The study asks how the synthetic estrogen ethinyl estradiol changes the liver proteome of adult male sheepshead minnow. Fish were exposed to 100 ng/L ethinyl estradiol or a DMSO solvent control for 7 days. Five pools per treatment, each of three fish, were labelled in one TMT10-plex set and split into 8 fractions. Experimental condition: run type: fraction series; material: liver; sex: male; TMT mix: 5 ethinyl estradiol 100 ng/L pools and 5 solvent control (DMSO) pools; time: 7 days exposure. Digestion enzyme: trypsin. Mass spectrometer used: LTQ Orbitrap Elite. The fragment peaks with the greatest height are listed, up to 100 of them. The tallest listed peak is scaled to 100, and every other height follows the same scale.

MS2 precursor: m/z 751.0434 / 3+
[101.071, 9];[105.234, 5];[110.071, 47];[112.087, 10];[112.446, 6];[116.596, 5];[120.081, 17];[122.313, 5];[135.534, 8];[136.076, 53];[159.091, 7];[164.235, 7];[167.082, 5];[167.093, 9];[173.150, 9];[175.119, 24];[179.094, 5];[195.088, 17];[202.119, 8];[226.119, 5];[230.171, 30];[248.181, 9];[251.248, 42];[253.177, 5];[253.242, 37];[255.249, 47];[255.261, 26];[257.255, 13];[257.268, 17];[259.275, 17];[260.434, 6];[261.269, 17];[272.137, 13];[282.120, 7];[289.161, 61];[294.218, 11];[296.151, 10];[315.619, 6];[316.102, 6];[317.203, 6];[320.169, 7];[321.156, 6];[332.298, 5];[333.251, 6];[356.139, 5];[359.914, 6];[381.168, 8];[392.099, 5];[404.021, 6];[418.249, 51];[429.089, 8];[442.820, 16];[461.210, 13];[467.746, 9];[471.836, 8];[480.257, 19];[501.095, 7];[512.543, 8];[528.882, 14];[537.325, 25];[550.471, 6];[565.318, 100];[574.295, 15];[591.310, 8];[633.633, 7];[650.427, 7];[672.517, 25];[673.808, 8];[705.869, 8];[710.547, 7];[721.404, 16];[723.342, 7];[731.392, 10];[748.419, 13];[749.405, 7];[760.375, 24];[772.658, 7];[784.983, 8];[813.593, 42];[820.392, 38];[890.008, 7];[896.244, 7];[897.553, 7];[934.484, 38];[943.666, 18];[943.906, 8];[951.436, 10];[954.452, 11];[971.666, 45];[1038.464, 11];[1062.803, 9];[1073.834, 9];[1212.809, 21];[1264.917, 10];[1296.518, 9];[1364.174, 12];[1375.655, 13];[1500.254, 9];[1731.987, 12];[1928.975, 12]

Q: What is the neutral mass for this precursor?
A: A neutral mass of 2250.108 Da follows from (m/z − 1.00728) × 3.

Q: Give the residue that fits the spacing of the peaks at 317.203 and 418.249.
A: Observed difference: 101.046. Matching residue: threonine (T). Residue mass: 101.048.

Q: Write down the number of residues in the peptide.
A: 18 residues long.

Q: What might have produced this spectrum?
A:
1) [+229.1629]-STFPSQGLYSGHWLGDNR - confident, 99%

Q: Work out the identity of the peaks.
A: 101.071 -> imm Q, 110.071 -> imm H, 112.087 -> imm R-NH3, 120.081 -> imm F, 136.076 -> imm Y, 159.091 -> imm W, 175.119 -> y1+, 230.171 -> intact tag, 272.137 -> y2-NH3+, 282.120 -> internal SGH, 289.161 -> y2+, 317.203 -> b1+, 381.168 -> internal GHW, 418.249 -> b2+, 461.210 -> y4+, 537.325 -> a3+, 565.318 -> b3+, 574.295 -> y5+, 721.404 -> a5+, 731.392 -> b5-H2O+, 749.405 -> b5+, 760.375 -> y6+, 934.484 -> b7+, 954.452 -> y8+

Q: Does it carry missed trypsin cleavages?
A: Missed sites: 0.

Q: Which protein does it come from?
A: Alpha glucosidase 2 (A0A3Q2D1K1), residues 638 to 655.

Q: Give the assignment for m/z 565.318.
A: It is b3+ at m/z 565.318: the first 3 residues (STF), charge 1+.

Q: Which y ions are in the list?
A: y1, y2, y4, y5, y6 and y8.